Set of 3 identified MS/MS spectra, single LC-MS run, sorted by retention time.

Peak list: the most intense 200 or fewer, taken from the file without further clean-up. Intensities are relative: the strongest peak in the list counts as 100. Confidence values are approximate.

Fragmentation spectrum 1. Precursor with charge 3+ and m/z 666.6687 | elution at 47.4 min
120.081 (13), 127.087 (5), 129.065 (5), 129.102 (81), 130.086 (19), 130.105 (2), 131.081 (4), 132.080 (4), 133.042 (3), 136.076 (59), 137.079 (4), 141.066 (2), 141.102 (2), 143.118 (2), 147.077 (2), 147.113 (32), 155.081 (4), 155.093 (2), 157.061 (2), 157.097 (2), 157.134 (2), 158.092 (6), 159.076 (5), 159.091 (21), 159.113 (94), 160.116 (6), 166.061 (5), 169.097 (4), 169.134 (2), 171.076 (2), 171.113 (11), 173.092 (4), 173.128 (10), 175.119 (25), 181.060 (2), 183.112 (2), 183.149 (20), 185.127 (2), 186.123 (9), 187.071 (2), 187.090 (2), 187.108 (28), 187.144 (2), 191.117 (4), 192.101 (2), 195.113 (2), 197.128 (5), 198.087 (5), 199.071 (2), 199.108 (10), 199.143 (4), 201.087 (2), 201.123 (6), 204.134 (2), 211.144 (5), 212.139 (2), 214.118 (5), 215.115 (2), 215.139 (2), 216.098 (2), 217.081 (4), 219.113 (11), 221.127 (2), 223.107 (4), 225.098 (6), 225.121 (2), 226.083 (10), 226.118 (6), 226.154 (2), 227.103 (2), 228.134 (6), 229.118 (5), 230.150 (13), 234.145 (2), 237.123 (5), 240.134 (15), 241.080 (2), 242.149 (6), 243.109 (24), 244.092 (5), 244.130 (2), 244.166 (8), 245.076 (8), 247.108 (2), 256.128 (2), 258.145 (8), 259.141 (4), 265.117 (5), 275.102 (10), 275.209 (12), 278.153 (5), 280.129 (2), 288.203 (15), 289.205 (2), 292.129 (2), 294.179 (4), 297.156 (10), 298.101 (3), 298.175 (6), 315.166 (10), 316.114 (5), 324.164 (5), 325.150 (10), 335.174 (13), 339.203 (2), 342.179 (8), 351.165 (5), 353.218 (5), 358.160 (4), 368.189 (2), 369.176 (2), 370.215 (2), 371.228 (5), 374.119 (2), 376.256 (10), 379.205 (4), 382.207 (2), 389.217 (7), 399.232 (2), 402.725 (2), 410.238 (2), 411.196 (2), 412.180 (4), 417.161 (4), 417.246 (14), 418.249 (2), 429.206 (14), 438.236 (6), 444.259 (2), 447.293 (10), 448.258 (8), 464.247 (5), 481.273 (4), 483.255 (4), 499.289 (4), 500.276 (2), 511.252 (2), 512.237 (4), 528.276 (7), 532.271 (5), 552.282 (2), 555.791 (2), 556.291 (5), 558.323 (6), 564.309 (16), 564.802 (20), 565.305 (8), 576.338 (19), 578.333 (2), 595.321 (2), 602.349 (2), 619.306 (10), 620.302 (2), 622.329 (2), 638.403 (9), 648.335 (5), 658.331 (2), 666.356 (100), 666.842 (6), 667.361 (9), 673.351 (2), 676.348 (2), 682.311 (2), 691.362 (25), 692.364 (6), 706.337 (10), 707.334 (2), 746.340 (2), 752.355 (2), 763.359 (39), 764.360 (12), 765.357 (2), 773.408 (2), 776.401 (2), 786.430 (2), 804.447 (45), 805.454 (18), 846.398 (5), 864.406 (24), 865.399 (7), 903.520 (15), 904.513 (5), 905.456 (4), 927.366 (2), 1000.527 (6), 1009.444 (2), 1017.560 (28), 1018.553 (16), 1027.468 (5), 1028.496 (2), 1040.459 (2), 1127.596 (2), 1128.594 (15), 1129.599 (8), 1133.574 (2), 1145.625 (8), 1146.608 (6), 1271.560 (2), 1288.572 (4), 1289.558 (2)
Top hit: EKIQPISSSYTGSSDELR picked at isotope +1 [99%]
Modified residues: none
Measured neutral mass: 1996.984 Da (M+1 peak)
Peak annotations: y(1)+ +R at 175.119, y(2)+ +L at 288.203, y(3)+ +E at 417.246, y(4)+ +D at 532.271, y(5)+ +S at 619.306, y(6)+ +S at 706.337, y(7)+ +G at 763.359, y(8)+ +T at 864.406, y(9)+ +Y at 1027.468, y(12)+ +SSS at 1288.572, b(2)+ +EK at 258.145, b(3)+ +I at 371.228, b(4)+ +Q at 499.289, y(1)-NH3+ at 158.092, y(3)-H2O+ at 399.232, y(8)-H2O+ at 846.398, b(2)-H2O+ at 240.134, b(3)-H2O+ at 353.218, b(4)-H2O+ at 481.273, b(5)-H2O+ at 578.333, a(2)+ at 230.150, internal PIS at 298.175, internal IQP at 339.203, internal DEL at 358.160, Imm-Y at 136.076, Imm-Y M+1 at 137.079, y(2)+ M+1 at 289.205, y(3)+ M+1 at 418.249, y(7)+ M+1 at 764.360, y(7)+ M+2 at 765.357

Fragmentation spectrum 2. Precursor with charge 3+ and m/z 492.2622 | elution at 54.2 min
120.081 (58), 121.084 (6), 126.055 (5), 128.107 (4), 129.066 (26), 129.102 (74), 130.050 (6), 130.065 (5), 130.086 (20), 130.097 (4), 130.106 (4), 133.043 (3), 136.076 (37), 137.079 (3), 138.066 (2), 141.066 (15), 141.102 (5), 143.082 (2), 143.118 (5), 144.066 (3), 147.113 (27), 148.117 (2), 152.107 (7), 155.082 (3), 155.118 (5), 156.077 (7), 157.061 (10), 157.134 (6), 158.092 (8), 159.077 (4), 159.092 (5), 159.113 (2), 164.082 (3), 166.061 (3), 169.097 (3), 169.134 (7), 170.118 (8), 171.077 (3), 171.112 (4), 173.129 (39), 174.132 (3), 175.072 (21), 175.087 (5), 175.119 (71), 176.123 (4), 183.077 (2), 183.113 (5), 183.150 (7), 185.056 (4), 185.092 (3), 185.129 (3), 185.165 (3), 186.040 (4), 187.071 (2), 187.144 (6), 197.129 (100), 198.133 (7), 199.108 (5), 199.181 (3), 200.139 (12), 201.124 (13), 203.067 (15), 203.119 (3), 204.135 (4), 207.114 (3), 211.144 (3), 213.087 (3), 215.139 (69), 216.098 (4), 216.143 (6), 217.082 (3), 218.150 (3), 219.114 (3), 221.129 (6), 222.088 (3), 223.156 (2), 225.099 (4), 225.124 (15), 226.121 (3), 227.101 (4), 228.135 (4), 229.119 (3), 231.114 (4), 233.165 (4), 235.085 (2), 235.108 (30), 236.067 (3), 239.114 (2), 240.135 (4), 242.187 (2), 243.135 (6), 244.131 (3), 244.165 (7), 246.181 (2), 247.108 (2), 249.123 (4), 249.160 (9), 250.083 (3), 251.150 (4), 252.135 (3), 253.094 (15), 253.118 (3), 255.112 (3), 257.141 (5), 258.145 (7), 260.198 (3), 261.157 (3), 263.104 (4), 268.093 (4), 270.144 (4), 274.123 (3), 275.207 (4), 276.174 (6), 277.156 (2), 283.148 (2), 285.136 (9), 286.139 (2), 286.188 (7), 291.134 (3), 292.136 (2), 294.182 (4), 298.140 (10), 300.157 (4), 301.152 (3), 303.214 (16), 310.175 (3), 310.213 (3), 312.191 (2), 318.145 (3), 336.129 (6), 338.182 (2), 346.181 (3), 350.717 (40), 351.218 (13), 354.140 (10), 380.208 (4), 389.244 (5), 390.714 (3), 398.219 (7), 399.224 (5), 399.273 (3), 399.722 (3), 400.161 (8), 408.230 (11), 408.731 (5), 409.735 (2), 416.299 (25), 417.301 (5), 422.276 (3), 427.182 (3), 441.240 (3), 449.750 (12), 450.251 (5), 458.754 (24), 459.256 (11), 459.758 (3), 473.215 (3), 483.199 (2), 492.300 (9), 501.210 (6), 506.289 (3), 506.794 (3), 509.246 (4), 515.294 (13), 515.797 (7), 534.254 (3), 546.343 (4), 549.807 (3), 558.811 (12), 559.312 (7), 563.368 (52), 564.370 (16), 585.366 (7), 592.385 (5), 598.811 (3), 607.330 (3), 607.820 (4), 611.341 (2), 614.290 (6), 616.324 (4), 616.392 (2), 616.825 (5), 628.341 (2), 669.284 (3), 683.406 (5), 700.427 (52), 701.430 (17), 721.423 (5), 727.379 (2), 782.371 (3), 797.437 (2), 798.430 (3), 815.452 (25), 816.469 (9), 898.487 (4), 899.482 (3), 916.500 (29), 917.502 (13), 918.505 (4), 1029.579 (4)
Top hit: ELDSLTDHFIKR picked at isotope +1 [99%]
Modified residues: none
Measured neutral mass: 1473.765 Da (M+1 peak)
Peak annotations: y(1)+ +R at 175.119, y(2)+ +K at 303.214, y(3)+ +I at 416.299, y(4)+ +F at 563.368, y(5)+ +H at 700.427, y(5)++ at 350.717, y(6)+ +D at 815.452, y(6)++ at 408.230, y(7)+ +T at 916.500, y(7)++ at 458.754, y(8)+ +L at 1029.579, y(8)++ at 515.294, y(9)++ +S at 558.811, y(10)++ +D at 616.324, b(2)+ +EL at 243.135, y(1)-NH3+ at 158.092, y(2)-NH3+ at 286.188, y(3)-NH3+ at 399.273, y(3)-NH3++ at 200.139, y(4)-NH3+ at 546.343, y(5)-NH3+ at 683.406, y(6)-H2O+ at 797.437, y(6)-NH3+ at 798.430, y(7)-H2O+ at 898.487, y(7)-H2O++ at 449.750, y(8)-H2O++ at 506.289, y(9)-H2O++ at 549.807, b(2)-H2O+ at 225.124, b(4)-H2O+ at 427.182, a(2)+ at 215.139, internal SL-CO at 173.129, internal DS-CO at 175.072, internal SL-H2O at 183.113, internal DS-H2O at 185.056, internal SL at 201.124, internal DS at 203.067, internal TD at 217.082, internal DH-CO at 225.099, internal LD at 229.119, internal IK at 242.187, internal DH at 253.094, internal HF-CO at 257.141, internal HF at 285.136, internal TDH-H2O at 336.129, internal TDH at 354.140, internal HFI at 398.219, internal DHF at 400.161, internal TDHF at 501.210, Imm-F at 120.081, Imm-F M+1 at 121.084, internal SL-CO M+1 at 174.132, y(1)+ M+1 at 176.123, a(2)+ M+1 at 216.143, internal HF M+1 at 286.139, y(5)++ M+1 at 351.218, y(6)++ M+1 at 408.731, y(3)+ M+1 at 417.301, y(7)-H2O++ M+1 at 450.251, y(7)++ M+1 at 459.256, y(7)++ M+2 at 459.758, y(8)-H2O++ M+1 at 506.794, y(8)++ M+1 at 515.797, y(9)++ M+1 at 559.312, y(4)+ M+1 at 564.370, y(10)++ M+1 at 616.825, y(5)+ M+1 at 701.430, y(7)+ M+1 at 917.502, y(7)+ M+2 at 918.505

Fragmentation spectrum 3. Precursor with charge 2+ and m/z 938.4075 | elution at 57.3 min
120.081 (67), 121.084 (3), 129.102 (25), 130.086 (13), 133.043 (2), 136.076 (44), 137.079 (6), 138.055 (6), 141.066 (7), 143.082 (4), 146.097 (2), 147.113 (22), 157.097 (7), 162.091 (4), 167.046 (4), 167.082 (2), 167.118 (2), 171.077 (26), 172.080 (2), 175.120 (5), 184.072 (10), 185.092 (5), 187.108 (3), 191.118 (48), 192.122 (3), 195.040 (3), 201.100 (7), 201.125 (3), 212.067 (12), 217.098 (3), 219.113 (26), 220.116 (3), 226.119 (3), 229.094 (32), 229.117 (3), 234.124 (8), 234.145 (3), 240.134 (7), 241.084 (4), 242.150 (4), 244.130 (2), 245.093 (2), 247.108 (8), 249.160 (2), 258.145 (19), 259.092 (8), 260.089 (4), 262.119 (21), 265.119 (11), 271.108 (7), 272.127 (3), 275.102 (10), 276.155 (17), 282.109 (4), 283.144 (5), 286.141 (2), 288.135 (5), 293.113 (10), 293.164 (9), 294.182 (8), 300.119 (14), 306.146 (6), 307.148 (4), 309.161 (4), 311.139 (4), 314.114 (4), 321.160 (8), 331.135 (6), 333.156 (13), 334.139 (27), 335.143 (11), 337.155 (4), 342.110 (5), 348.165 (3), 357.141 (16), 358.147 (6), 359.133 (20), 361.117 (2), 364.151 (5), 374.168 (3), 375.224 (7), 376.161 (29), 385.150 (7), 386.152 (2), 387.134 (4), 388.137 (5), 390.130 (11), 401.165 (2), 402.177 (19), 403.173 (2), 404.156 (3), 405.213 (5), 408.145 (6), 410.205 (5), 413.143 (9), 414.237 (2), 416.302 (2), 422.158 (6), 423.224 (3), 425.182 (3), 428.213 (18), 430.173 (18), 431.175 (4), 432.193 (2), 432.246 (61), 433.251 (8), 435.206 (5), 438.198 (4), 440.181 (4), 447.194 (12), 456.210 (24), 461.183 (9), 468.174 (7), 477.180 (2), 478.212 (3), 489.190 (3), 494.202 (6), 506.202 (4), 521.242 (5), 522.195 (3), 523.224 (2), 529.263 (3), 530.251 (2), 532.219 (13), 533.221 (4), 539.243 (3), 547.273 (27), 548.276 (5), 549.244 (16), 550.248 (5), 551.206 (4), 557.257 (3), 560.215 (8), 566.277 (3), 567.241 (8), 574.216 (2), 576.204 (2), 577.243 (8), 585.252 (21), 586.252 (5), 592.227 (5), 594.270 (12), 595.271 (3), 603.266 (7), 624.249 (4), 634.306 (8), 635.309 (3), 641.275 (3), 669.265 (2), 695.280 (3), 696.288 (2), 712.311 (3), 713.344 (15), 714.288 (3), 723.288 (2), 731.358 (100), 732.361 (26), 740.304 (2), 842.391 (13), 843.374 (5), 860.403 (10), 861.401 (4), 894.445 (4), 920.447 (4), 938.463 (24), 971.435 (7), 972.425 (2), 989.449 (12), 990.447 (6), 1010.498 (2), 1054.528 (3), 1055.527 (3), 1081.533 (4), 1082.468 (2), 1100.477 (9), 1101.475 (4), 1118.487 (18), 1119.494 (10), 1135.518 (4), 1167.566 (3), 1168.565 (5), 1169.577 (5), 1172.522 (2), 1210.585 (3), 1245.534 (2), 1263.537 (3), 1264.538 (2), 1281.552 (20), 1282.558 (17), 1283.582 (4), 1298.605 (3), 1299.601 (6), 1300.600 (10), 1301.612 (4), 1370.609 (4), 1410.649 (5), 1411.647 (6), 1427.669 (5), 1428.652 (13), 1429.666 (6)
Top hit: AFNNFYEEEPSDGVEK picked at isotope +1 [99%]
Modified residues: none
Measured neutral mass: 1874.800 Da (M+1 peak)
Peak annotations: y(1)+ +K at 147.113, y(2)+ +E at 276.155, y(3)+ +V at 375.224, y(4)+ +G at 432.246, y(5)+ +D at 547.273, y(6)+ +S at 634.306, y(7)+ +P at 731.358, y(8)+ +E at 860.403, y(9)+ +E at 989.449, y(10)+ +E at 1118.487, y(11)+ +Y at 1281.552, y(11)++ at 641.275, b(2)+ +AF at 219.113, b(3)+ +N at 333.156, b(5)+ +NF at 594.270, y(1)-H2O+ at 129.102, y(1)-NH3+ at 130.086, y(2)-H2O+ at 258.145, y(4)-H2O+ at 414.237, y(5)-H2O+ at 529.263, y(5)-NH3+ at 530.251, y(7)-H2O+ at 713.344, y(8)-H2O+ at 842.391, y(8)-NH3+ at 843.374, y(9)-H2O+ at 971.435, y(9)-NH3+ at 972.425, y(10)-H2O+ at 1100.477, y(11)-H2O+ at 1263.537, b(2)-H2O+ at 201.100, b(4)-NH3+ at 430.173, b(5)-NH3+ at 577.243, b(6)-NH3+ at 740.304, a(2)+ at 191.118, a(5)+ at 566.277, internal GV at 157.097, internal PS-H2O at 167.082, internal PS at 185.092, internal VE-CO at 201.125, internal NN at 229.094, internal VE at 229.117, internal FN-CO at 234.124, internal EE-H2O at 241.084, internal EE at 259.092, internal SDG at 260.089, internal FN at 262.119, internal YE-CO at 265.119, internal YE-H2O at 275.102, internal PSD-H2O at 282.109, internal FY-CO at 283.144, internal GVE at 286.141, internal YE at 293.113, internal PSD at 300.119, internal FY at 311.139, internal PSDG at 357.141, internal FNN at 376.161, internal EEE at 388.137, internal DGVE at 401.165, internal YEE at 422.158, internal NFY at 425.182, internal FYE at 440.181, internal PSDGV at 456.210, internal PSDGVE at 585.252, Imm-F at 120.081, Imm-Y at 136.076, Imm-F M+1 at 121.084, Imm-Y M+1 at 137.079, a(2)+ M+1 at 192.122, b(2)+ M+1 at 220.116, internal PSDG M+1 at 358.147, b(4)-NH3+ M+1 at 431.175, y(4)+ M+1 at 433.251, y(5)+ M+1 at 548.276, internal PSDGVE M+1 at 586.252, b(5)+ M+1 at 595.271, y(6)+ M+1 at 635.309, y(7)+ M+1 at 732.361, y(8)+ M+1 at 861.401, y(9)+ M+1 at 990.447, y(10)-H2O+ M+1 at 1101.475, y(10)+ M+1 at 1119.494, y(11)-H2O+ M+1 at 1264.538, y(11)+ M+1 at 1282.558

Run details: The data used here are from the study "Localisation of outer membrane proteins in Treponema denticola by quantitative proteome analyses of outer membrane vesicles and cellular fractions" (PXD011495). Organism of origin: Treponema denticola ATCC 35405. Sample conditions: strain: ATCC 35405. Peptides were generated by digestion with trypsin. Measured on Q Exactive (HCD).